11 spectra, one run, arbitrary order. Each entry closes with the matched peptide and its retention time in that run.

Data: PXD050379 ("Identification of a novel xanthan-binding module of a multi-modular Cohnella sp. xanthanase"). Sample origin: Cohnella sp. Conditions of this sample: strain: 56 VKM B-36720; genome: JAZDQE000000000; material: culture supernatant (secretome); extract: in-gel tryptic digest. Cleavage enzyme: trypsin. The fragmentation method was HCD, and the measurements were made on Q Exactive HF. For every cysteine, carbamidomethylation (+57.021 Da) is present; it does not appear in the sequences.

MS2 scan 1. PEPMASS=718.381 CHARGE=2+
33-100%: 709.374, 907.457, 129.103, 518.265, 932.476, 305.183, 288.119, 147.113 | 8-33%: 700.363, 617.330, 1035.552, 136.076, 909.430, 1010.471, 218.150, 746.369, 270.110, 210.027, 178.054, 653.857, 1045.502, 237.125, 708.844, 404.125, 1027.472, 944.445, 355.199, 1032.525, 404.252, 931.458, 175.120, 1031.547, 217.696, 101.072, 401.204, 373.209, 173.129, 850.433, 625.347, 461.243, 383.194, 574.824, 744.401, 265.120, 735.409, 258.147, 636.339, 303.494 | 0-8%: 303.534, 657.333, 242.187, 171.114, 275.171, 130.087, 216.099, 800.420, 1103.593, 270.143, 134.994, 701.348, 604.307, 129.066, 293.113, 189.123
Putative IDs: {"EGTLKGDVMTVSAK": 0.99}
Fragment assignments: y1-H2O = 129.103 | y1-NH3 = 130.087 | y1 = 147.113 | y2 = 218.150 | int. LK = 242.187 | int. VSA = 258.147 | b3-H2O = 270.110 | b3 = 288.119 | y3 = 305.183 | a4 = 373.209 | b4-H2O = 383.194 | b4 = 401.204 | y4 = 404.252 | y11^2+ = 574.824 | y12^2+ = 625.347 | y6 = 636.339 | y13^2+ = 653.857 | b7 = 701.348 | p-H2O^2+ = 709.374 | y7 = 735.409 | b8 = 800.420 | y8 = 850.433 | y9 = 907.457 | b9 = 931.458 | y10 = 1035.552
tR = 36.9 min

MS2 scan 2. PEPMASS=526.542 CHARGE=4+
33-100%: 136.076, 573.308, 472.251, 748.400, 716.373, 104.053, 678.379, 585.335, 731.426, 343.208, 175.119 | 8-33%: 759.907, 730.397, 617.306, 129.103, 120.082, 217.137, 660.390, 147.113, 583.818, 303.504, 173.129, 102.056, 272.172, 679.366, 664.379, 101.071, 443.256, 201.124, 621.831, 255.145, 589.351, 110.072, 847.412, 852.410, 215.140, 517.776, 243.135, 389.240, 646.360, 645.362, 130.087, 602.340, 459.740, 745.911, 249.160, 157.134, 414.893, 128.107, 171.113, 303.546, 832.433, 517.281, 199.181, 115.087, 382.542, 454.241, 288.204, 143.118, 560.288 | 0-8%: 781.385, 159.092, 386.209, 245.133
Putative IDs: {"YGQGIKDRLNPLYLEAPR": 0.99}
Fragment assignments: imm(Q) = 101.071 | imm(E) = 102.056 | imm(Y) = 136.076 | int. GI-CO = 143.118 | int. GI = 171.113 | y1 = 175.119 | int. LE-CO = 215.140 | int. LE = 243.135 | y2-NH3 = 255.145 | y2 = 272.172 | y3 = 343.208 | b10^3+ = 382.542 | b11^3+ = 414.893 | y4-H2O = 454.241 | b8^2+ = 459.740 | y4 = 472.251 | b10^2+ = 573.308 | y5 = 585.335 | b11^2+ = 621.831 | b12^2+ = 678.379 | y6-H2O = 730.397 | y6 = 748.400 | b13^2+ = 759.907
tR = 47.7 min

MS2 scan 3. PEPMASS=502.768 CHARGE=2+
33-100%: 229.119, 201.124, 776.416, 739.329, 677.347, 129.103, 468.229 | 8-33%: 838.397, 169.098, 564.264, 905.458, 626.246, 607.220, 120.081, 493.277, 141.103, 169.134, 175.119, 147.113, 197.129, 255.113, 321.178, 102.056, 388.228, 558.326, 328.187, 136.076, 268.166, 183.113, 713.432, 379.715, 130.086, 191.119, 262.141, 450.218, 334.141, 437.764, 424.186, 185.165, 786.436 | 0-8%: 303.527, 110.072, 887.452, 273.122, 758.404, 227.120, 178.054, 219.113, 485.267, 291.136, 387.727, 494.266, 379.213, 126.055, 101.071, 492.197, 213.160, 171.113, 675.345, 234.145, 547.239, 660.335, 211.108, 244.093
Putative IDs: {"VEVLNESSK": 0.99}
Fragment assignments: imm(E) = 102.056 | y1-H2O = 129.103 | y1-NH3 = 130.086 | y1 = 147.113 | int. VL-CO = 185.165 | a2 = 201.124 | b2-H2O = 211.108 | int. VL = 213.160 | b2 = 229.119 | y2 = 234.145 | int. NE = 244.093 | y3 = 321.178 | b3 = 328.187 | y4 = 450.218 | y5-NH3 = 547.239 | y5 = 564.264 | y6 = 677.347 | y7-H2O = 758.404 | y7 = 776.416 | y8-H2O = 887.452 | y8 = 905.458
tR = 31.5 min

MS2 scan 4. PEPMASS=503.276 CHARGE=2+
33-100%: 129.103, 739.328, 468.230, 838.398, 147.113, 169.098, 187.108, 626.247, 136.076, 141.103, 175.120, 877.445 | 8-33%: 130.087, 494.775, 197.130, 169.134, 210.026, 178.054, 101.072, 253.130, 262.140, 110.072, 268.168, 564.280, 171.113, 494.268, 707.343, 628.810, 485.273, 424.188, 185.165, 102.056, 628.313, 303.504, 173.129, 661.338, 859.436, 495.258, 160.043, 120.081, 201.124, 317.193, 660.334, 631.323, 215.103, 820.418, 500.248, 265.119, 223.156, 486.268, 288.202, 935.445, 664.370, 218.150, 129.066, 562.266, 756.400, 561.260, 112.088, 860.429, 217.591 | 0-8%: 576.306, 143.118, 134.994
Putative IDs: {"KGIMSNIDK": 0.99}
Fragment assignments: y1-H2O = 129.103 | y1-NH3 = 130.087 | y1 = 147.113 | b2-NH3 = 169.098 | y2 = 262.140 | p-H2O^2+ = 494.268 | b5-NH3 = 500.248 | y5 = 576.306 | b6 = 631.323 | y6 = 707.343 | y7 = 820.418 | b8 = 859.436 | y8-NH3 = 860.429 | y8 = 877.445
tR = 32.2 min

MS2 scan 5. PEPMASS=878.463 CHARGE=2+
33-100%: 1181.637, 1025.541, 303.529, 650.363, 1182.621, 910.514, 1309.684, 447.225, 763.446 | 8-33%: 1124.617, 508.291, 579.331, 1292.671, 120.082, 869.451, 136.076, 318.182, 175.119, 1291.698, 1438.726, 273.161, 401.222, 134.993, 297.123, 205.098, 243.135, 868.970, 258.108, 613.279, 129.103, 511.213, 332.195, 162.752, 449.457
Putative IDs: {"FGIEQGVDFIAASFVR": 0.99}
Fragment assignments: imm(F) = 120.082 | y1 = 175.119 | b2 = 205.098 | int. IE = 243.135 | int. EQ = 258.108 | b3 = 318.182 | int. FIA = 332.195 | b4 = 447.225 | y4 = 508.291 | y5 = 579.331 | y6 = 650.363 | y7 = 763.446 | p-H2O^2+ = 869.451 | y8 = 910.514 | y9 = 1025.541 | y10 = 1124.617 | y11 = 1181.637 | y12-H2O = 1291.698 | y12-NH3 = 1292.671 | y12 = 1309.684 | y13 = 1438.726
tR = 68.9 min

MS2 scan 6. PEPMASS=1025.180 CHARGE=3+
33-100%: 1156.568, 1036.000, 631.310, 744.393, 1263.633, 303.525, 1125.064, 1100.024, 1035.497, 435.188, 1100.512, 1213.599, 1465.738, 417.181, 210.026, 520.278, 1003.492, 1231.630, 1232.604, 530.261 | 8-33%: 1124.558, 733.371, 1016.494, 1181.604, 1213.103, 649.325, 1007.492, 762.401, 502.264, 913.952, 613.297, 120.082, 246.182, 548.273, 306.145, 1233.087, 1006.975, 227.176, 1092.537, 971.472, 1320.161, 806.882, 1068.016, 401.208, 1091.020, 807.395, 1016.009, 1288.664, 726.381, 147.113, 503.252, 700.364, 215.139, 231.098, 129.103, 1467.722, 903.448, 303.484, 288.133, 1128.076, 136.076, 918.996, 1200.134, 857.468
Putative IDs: {"FGTEITILEGADTIM(ox)PGFDKDM(ox)SNLVVK": 0.98}
Fragment assignments: imm(F) = 120.082 | y1-H2O = 129.103 | y1 = 147.113 | int. IT = 215.139 | int. IL = 227.176 | int. TE = 231.098 | y2 = 246.182 | b3-H2O = 288.133 | b3 = 306.145 | b4-H2O = 417.181 | b4 = 435.188 | a5 = 520.278 | b5-H2O = 530.261 | b5 = 548.273 | b6-H2O = 631.310 | b6 = 649.325 | y13^2+ = 733.371 | b7-H2O = 744.393 | b7 = 762.401 | y14^2+ = 806.882 | b8-H2O = 857.468 | y16^2+ = 913.952 | y17^2+ = 971.472 | y18^2+ = 1006.975 | y19^2+ = 1035.497 | y19^2+ isotope = 1036.000 | b20-H2O^2+ = 1068.016 | y20-H2O^2+ = 1091.020 | y20^2+ = 1100.024 | y21-CH4SO^2+ = 1124.558 | y21-CH4SO^2+ isotope = 1125.064 | y21^2+ = 1156.568 | y22^2+ = 1213.103 | y22^2+ isotope = 1213.599 | y23-CH4SO^2+ = 1231.630 | y23^2+ = 1263.633 | y24^2+ = 1320.161 | y13 = 1465.738
tR = 58.0 min

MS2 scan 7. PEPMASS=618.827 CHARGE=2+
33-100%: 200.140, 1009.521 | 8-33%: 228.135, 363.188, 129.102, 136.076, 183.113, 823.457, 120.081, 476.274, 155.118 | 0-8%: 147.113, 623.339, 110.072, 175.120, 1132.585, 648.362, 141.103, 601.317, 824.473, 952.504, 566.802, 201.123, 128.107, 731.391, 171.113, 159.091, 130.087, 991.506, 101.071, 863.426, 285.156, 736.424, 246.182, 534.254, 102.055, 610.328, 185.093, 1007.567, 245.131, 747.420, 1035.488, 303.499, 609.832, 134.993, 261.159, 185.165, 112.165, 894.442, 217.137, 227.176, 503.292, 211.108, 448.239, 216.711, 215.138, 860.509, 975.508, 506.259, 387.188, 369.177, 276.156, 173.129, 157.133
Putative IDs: {"NIGESLFISEK": 0.99}
Fragment assignments: imm(E) = 102.055 | imm(F) = 120.081 | y1-H2O = 129.102 | y1-NH3 = 130.087 | y1 = 147.113 | int. IG = 171.113 | int. SL-CO = 173.129 | int. SL-H2O = 183.113 | a2 = 200.140 | int. SL = 201.123 | b2-NH3 = 211.108 | b2 = 228.135 | int. LF = 261.159 | y2 = 276.156 | b3 = 285.156 | y3 = 363.188 | int. IGES = 387.188 | y4 = 476.274 | y5 = 623.339 | y6 = 736.424 | y7 = 823.457 | y8 = 952.504 | y9-H2O = 991.506 | y9 = 1009.521
tR = 50.5 min

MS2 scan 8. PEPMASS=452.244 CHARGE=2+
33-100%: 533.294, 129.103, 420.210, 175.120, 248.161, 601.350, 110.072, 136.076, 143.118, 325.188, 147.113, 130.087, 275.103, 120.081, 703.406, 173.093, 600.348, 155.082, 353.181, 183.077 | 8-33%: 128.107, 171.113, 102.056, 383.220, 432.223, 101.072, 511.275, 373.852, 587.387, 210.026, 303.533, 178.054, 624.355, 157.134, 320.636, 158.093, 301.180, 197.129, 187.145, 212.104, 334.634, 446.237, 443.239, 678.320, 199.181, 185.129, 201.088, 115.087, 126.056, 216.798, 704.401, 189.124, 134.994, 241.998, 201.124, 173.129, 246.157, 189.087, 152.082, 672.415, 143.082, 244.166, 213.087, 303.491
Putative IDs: {"EAGLLGDTK": 0.98}
Fragment assignments: a1 = 102.056 | y1-H2O = 129.103 | y1-NH3 = 130.087 | y1 = 147.113 | a2 = 173.093 | b2-H2O = 183.077 | b2 = 201.088 | y2 = 248.161 | b4-H2O = 353.181 | y4 = 420.210 | p-H2O^2+ = 443.239 | y5 = 533.294 | y7 = 703.406
tR = 36.6 min

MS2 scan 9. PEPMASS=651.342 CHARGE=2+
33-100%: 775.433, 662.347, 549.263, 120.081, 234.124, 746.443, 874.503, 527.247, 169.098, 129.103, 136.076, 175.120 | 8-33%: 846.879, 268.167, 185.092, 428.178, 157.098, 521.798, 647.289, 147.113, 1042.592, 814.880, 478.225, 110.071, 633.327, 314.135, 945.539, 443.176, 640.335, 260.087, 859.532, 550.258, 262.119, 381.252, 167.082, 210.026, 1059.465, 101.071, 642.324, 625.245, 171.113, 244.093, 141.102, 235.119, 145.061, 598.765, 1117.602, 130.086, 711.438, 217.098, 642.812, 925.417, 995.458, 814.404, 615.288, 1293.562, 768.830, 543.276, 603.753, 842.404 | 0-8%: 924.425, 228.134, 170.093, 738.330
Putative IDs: {"SGDPAVLIASSER": 0.99}
Fragment assignments: b2 = 145.061 | y1 = 175.120 | b3 = 260.087 | int. PAV = 268.167 | int. PAVL = 381.252 | b5 = 428.178 | y4 = 478.225 | y10^2+ = 521.798 | b6 = 527.247 | y5 = 549.263 | b7 = 640.335 | y6 = 662.347 | y7 = 775.433 | y8 = 874.503 | y9 = 945.539 | y10 = 1042.592
tR = 44.1 min

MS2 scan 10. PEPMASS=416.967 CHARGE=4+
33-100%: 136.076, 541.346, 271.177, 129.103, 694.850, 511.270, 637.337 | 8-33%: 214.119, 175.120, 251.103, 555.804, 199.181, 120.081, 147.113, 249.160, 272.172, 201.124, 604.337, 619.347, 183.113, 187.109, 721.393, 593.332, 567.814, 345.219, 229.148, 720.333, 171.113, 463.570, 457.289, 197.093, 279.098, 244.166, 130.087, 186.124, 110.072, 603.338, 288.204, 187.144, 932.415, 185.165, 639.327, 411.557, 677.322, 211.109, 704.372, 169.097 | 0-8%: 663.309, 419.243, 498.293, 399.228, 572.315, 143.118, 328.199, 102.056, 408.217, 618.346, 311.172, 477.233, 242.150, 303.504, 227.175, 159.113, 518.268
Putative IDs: {"LYDYDRPGLDGKPR": 0.99}
Fragment assignments: imm(Y) = 136.076 | y1 = 175.120 | y4^2+ = 229.148 | a2 = 249.160 | y2 = 272.172 | y4 = 457.289 | y12^3+ = 463.570 | y9^2+ = 498.293 | y10^2+ = 555.804 | y5 = 572.315 | y11^2+ = 637.337 | y12^2+ = 694.850
tR = 34.3 min

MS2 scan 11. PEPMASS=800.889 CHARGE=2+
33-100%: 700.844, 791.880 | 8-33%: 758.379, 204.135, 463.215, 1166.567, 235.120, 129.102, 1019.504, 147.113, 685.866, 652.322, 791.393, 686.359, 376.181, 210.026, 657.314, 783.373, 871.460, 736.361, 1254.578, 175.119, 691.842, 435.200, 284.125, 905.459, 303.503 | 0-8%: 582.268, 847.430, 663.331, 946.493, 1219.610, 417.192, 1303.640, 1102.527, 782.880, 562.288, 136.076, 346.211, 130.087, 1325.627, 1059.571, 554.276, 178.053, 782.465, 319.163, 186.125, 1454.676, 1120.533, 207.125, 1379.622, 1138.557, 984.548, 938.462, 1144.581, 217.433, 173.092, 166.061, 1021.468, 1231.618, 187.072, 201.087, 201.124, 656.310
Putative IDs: {"EAPHFNLETVSGDGK": 0.99}
Fragment assignments: y1-H2O = 129.102 | y1-NH3 = 130.087 | y1 = 147.113 | a2 = 173.092 | y2-H2O = 186.125 | b2 = 201.087 | int. TV = 201.124 | y2 = 204.135 | int. PH-CO = 207.125 | int. PH = 235.120 | y3 = 319.163 | y4 = 376.181 | b4-H2O = 417.192 | b4 = 435.200 | y5 = 463.215 | a5 = 554.276 | y6 = 562.288 | b5 = 582.268 | y12^2+ = 652.322 | y7 = 663.331 | y13-H2O^2+ = 691.842 | y13^2+ = 700.844 | y14^2+ = 736.361 | b7-H2O = 791.393 | p-H2O^2+ = 791.880 | y9 = 905.459 | y10 = 1019.504 | b9-H2O = 1021.468 | b10-H2O = 1120.533 | b10 = 1138.557 | y11 = 1166.567 | y12 = 1303.640 | b13-H2O = 1379.622 | b14 = 1454.676
tR = 43.3 min